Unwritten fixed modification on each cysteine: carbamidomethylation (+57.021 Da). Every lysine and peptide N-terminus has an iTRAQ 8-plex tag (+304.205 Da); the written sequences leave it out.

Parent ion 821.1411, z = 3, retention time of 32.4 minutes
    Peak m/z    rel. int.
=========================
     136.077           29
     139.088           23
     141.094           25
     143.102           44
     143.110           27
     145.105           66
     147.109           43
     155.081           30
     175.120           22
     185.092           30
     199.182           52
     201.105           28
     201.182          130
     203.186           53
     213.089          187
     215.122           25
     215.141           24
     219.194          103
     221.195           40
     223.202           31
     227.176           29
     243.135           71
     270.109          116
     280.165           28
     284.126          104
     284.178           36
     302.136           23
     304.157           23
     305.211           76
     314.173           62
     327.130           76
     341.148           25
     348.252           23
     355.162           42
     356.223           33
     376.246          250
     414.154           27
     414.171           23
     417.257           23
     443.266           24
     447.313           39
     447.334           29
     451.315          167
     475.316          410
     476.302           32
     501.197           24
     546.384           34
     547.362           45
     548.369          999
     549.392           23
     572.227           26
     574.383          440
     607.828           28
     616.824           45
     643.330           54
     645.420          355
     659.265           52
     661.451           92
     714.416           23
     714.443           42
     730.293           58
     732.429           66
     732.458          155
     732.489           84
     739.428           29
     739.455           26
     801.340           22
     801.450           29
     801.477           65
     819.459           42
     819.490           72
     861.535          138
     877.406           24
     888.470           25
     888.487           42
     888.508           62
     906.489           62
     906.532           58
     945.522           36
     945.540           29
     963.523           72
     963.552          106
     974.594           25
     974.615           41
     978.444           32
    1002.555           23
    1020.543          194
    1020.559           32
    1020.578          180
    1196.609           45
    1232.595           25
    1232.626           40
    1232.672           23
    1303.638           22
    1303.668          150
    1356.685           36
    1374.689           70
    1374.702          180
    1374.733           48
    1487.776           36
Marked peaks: 451.32 (y1), 548.37 (y2), 661.45 (y3), 732.49 (y4), 861.54 (y5), 974.62 (y6), 376.25 (b1), 475.32 (b2), 574.38 (b3), 645.42 (b4), 732.46 (b5), 819.49 (b6), 906.53 (b7), 963.55 (b8), 1020.56 (b9), 1232.63 (b11), 1303.67 (b12), 1374.70 (b13), 1487.78 (b14), 714.44 (b5-H2O), 801.48 (b6-H2O), 888.51 (b7-H2O), 945.52 (b8-H2O), 1002.56 (b9-H2O), 1356.69 (b13-H2O), 348.25 (a1), 546.38 (a3), 155.08 (GP internal), 199.18 (LI-CO internal), 227.18 (LI internal), 243.14 (IE internal), 270.11 (GPD internal), 327.13 (GGPD internal), 355.16 (PDAA internal), 305.21 (whole tag)
Possible identities:
#1 AVVASSSGGPDAALIEALPK (0.99)
Elemental formula: C95[13C]14H185N27[15N]2O34; Theoretical neutral mass: 2460.4049 Da; Mass error: -1.4 ppm; Explained intensity: 61%; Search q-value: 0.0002; Stretches of unproven order: P10-D11

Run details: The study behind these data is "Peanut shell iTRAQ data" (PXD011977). The sample originates from Arachis hypogaea. Recorded for this sample: run type: fraction series; material: shell; extract: high-pH reversed-phase peptide fraction; itraq channels: mixed treatment conditions. enzyme=trypsin. The peptides were measured on TripleTOF 5600.